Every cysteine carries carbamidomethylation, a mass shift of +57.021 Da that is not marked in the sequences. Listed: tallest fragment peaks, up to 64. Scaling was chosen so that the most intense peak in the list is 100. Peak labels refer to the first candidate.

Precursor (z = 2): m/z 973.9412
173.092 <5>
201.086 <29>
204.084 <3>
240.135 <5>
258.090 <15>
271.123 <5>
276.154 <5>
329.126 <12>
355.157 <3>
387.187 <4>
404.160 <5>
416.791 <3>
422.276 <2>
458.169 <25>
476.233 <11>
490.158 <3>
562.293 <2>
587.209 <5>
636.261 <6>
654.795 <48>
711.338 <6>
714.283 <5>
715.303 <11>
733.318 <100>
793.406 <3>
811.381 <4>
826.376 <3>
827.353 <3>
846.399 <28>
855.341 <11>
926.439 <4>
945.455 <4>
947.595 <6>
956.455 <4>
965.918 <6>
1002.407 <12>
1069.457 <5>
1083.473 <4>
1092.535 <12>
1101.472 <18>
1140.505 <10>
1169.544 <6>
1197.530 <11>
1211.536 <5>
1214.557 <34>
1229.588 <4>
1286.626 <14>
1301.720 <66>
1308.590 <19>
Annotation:
  733.318 y6
  1214.557 b10
  201.086 internal AE
  846.399 y7
  458.169 internal PCAE
  1101.472 b9
  258.090 internal PC
  1286.626 y11
  1002.407 b8
  1092.535 y9
  329.126 internal PCA
  476.233 y4
  1197.530 b10-NH3
  715.303 y6-H2O
  855.341 b7
  636.261 y5
  276.154 y2
  271.123 b2-H2O
  404.160 b3
  587.209 internal PCAEE
  173.092 internal AE-CO
  945.455 y8
  1229.588 y10
  387.187 y3-H2O
  1083.473 b9-H2O
  827.353 b14-H2O^2+
  490.158 internal CAEE
Peptide candidates:
1. CKDEQGHFVLPCAEEK - firm
Mods: only the fixed ones | Explained intensity: 64% | Backbone bonds with an ion: 10 of 15 | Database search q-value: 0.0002 | Organism: Salmo salar | Precursor neutral mass: 1945.868 Da

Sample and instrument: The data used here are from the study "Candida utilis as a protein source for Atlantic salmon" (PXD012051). Derived from Salmo salar. Recorded for this sample: material: blood plasma. Proteolytic enzyme: trypsin. Spectrometer: Q Exactive.